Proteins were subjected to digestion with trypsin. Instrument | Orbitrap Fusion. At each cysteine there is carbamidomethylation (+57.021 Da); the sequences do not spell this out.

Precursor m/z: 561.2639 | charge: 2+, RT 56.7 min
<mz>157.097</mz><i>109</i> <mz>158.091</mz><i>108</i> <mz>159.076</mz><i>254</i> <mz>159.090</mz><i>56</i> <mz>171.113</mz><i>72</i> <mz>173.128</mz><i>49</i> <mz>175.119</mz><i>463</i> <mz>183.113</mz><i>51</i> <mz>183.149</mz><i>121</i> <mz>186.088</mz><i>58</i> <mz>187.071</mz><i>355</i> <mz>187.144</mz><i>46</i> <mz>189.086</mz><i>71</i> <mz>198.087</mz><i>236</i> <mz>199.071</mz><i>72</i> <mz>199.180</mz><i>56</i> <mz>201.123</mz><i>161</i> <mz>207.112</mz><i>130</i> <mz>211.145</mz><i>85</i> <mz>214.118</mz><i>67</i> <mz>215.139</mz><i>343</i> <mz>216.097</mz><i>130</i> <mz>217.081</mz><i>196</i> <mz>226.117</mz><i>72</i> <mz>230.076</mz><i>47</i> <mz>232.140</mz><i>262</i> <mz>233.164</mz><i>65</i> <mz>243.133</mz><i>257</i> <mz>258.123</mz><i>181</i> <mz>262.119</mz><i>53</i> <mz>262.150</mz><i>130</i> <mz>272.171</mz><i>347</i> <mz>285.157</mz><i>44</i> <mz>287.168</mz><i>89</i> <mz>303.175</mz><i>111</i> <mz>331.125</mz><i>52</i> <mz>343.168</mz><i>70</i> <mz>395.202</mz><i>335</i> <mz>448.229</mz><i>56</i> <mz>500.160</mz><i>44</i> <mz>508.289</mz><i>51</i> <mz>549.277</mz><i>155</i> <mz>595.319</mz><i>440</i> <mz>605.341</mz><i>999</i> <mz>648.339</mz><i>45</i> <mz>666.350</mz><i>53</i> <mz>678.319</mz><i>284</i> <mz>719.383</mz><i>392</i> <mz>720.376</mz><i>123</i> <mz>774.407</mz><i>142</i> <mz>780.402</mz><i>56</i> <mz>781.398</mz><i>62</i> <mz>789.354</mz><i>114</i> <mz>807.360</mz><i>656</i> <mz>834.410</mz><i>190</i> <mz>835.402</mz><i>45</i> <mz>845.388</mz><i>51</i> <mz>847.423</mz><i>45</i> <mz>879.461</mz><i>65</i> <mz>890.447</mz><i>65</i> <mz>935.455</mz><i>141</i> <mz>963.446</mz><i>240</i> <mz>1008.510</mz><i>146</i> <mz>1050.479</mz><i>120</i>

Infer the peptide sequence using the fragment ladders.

At charge 2+, a precursor m/z of 561.2639 gives a neutral mass of 1120.513 Da.

y series, C-terminal end first, starting from the mass of water plus a proton (19.018):
y1 175.119: +156.101 = R
y2 232.140: +57.021 = G
y3 395.202: +163.062 = Y
y4 508.289: +113.087 = L/I
y5 605.341: +97.052 = P
y6 719.383: +114.042 = N
y7 834.410: +115.027 = D
y8 935.455: +101.045 = T
y9 1050.479: +115.024 = D
Step from the final y ion to the whole peptide (MH+): 71.04 = A

Spectrum assigned to ADTDNPLYGR (calc. 1120.515 Da). Note that the steps do not separate L from I.

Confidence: confident
Marked peaks:
y1: 175.119
y2: 232.140
y3: 395.202
y4: 508.289
y5: 605.341
y5^2: 303.175
y6: 719.383
y7: 834.410
y8: 935.455
y9: 1050.479
b2: 187.071
y1-NH3: 158.091
b5-NH3: 500.160
a2: 159.076
TDN internal: 331.125